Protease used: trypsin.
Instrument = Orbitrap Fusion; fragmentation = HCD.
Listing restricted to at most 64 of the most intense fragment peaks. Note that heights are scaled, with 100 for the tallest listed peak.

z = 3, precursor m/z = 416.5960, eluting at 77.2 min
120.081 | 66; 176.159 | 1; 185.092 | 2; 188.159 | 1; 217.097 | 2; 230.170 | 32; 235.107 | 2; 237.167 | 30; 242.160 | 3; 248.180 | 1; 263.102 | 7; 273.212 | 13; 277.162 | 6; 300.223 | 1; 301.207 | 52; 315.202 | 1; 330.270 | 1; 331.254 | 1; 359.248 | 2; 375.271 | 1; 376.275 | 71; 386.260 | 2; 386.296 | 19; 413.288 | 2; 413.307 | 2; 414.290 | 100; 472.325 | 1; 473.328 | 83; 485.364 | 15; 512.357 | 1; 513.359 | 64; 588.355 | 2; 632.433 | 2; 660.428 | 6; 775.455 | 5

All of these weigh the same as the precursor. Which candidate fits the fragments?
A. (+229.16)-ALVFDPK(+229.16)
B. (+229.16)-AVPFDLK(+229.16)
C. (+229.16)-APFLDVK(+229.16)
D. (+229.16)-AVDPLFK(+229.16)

A, namely (+229.16)-ALVFDPK(+229.16). b and y ions matched to peaks: 9 for A, 2 for B, 2 for C and 2 for D.

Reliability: very strong, 99%
Marked peaks: 120.081 is Imm-F; 230.170 is whole tag; 235.107 is int FD-28; 237.167 is y2^2; 263.102 is int FD; 273.212 is a1; 301.207 is b1; 359.248 is y1-17; 376.275 is y1; 386.296 is a2; 414.290 is b2; 473.328 is y2; 485.364 is a3; 513.359 is b3; 588.355 is y3; 632.433 is a4; 660.428 is b4; 775.455 is b5